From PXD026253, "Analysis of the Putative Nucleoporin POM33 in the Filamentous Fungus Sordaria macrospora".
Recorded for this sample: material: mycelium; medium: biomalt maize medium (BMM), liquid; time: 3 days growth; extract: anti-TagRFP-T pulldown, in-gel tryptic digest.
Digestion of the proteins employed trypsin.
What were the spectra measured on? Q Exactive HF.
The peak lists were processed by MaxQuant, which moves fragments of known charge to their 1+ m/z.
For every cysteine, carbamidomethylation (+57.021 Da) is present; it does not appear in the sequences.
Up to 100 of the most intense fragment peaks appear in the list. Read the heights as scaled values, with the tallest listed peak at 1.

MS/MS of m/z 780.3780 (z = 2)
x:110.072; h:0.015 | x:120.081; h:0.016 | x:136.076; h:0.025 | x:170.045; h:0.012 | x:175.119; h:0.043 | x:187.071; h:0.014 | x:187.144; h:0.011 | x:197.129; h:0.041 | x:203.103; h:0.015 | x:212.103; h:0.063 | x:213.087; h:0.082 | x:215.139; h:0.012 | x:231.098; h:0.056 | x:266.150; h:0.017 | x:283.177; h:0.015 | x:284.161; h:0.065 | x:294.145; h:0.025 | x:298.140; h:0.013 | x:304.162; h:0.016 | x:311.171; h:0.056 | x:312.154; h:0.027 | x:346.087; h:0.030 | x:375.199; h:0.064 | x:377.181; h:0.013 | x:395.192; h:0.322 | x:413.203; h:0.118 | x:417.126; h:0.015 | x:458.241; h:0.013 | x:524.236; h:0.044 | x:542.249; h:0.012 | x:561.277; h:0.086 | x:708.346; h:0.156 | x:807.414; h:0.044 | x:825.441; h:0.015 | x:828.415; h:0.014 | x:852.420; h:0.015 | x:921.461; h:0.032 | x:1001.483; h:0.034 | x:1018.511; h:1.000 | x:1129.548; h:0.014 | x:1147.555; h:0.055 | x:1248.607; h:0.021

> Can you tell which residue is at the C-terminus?
R = arginine.

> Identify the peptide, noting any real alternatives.
[-17.0265]-QSITEPNVFWAER (confidence 0.99)

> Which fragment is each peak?
120.081 Imm-F, 175.119 y1, 187.144 int. IT-CO, 197.129 int. IT-H2O, 203.103 int. TE-CO, 212.103 int. PN, 213.087 int. TE-H2O, 215.139 int. IT, 231.098 int. TE, 284.161 a3, 294.145 b3-H2O, 304.162 y2, 311.171 int. PNV, 312.154 b3, 375.199 y3, 395.192 b4-H2O, 413.203 b4, 458.241 int. PNVF, 524.236 b5-H2O, 542.249 b5, 561.277 y4, 708.346 y5, 807.414 y6, 921.461 y7, 1001.483 y8-NH3, 1018.511 y8, 1129.548 y9-H2O, 1147.555 y9, 1248.607 y10

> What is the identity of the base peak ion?
It is y8 at m/z 1018.511: the last 8 residues (PNVFWAER), charge 1+.

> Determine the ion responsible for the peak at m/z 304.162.
For m/z 304.162, the assignment is y2: the last 2 residues (ER), charge 1+.

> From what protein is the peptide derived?
Acetyl-coenzyme A synthetase (SMACR_04207, A0A8S8ZCQ0), residues 49 to 61.

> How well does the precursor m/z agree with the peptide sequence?
With a calculated m/z of 780.3781, the error comes to -0.1 ppm.